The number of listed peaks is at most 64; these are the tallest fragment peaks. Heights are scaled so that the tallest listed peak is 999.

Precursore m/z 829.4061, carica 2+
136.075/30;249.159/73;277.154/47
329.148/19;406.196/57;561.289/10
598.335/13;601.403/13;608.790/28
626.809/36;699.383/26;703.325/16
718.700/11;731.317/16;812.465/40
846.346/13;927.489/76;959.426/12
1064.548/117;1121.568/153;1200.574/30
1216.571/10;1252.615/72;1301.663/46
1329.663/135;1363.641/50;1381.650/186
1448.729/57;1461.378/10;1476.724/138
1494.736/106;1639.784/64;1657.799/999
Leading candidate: YLEMGHDITRLFY, probability 99%
Elemental formula: C77H112N18O21S; Monoisotopic mass: 1656.7970 Da; Intensity explained: 95%; Order not fixed by the main ion series: none
Labelled peaks: 136.075 immonium Y; 249.159 a2; 277.154 b2; 329.148 y2; 406.196 b3; 561.289 y9(2+); 598.335 y4; 608.790 b10(2+); 626.809 y10(2+); 699.383 y5; 703.325 a6; 731.317 b6; 812.465 y6; 846.346 b7; 927.489 y7; 959.426 b8; 1064.548 y8; 1121.568 y9; 1216.571 b10; 1252.615 y10; 1301.663 a11; 1329.663 b11; 1363.641 y11-H2O; 1381.650 y11; 1448.729 a12; 1476.724 b12; 1494.736 y12; 1657.799 p

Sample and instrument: The sample under study is from Homo sapiens. Conditions of this sample: strain: C8166; material: T cell line cells; treatment: HIV-1 IIIB infection; extract: HLA class I-bound peptides (W6/32 immunoprecipitation). Which protease was used? None; the peptides were measured undigested. Source instrument: Orbitrap Fusion Lumos.